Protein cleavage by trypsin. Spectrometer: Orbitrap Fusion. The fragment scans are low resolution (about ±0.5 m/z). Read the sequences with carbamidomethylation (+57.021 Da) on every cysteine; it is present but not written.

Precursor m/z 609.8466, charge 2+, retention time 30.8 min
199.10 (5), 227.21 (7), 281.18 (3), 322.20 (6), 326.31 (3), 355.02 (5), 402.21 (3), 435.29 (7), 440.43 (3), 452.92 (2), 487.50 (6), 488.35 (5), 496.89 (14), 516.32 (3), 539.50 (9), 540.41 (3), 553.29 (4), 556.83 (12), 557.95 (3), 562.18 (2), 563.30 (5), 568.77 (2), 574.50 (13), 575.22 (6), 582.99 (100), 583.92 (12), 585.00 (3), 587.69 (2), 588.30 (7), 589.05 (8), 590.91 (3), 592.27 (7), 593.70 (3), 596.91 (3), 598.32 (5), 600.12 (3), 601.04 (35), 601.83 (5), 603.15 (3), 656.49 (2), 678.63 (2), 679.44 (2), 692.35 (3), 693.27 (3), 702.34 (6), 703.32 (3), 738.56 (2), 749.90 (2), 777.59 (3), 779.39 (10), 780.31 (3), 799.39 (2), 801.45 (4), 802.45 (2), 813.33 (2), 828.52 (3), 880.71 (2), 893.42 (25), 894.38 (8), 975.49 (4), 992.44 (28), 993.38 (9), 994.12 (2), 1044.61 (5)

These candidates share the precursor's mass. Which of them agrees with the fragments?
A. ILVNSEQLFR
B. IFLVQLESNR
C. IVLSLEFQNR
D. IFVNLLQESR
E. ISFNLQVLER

It is A, ILVNSEQLFR. The b and y ion matches total 14 for A, 3 for B, 6 for C, 4 for D and 7 for E.

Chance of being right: 99%
Ion assignments: 199.10 is a2, 227.21 is b2, 322.20 is y2, 326.31 is b3, 435.29 is y3, 440.43 is b4, 496.89 is y8^2, 553.29 is y9^2, 563.30 is y4, 601.04 is precursor-H2O^2, 656.49 is b6, 692.35 is y5, 779.39 is y6, 780.31 is y6 M+1, 893.42 is y7, 894.38 is y7 M+1, 975.49 is y8-NH3, 992.44 is y8, 993.38 is y8 M+1, 1044.61 is b9